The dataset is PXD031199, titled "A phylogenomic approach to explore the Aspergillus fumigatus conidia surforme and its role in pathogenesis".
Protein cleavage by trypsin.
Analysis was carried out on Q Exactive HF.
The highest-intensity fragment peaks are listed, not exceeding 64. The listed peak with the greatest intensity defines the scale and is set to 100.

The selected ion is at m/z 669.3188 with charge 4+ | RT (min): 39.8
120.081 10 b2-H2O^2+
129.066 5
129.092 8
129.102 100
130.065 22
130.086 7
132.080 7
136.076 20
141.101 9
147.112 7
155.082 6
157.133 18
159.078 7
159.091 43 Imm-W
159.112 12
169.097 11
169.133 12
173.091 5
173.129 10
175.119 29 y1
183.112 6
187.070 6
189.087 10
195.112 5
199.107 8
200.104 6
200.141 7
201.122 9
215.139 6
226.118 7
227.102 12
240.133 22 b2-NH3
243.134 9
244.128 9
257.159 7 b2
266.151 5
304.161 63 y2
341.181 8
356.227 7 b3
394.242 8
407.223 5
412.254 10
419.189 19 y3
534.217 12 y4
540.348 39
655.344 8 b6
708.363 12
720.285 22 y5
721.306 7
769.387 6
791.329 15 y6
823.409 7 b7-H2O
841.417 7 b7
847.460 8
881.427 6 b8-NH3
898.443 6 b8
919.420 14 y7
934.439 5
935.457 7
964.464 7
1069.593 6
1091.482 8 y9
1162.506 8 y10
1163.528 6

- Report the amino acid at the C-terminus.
  R, arginine.

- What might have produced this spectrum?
  KQVNQGWGAQTGEKAGDKAWDDER (99%)

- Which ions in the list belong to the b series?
  b2, b3, b6, b7 and b8.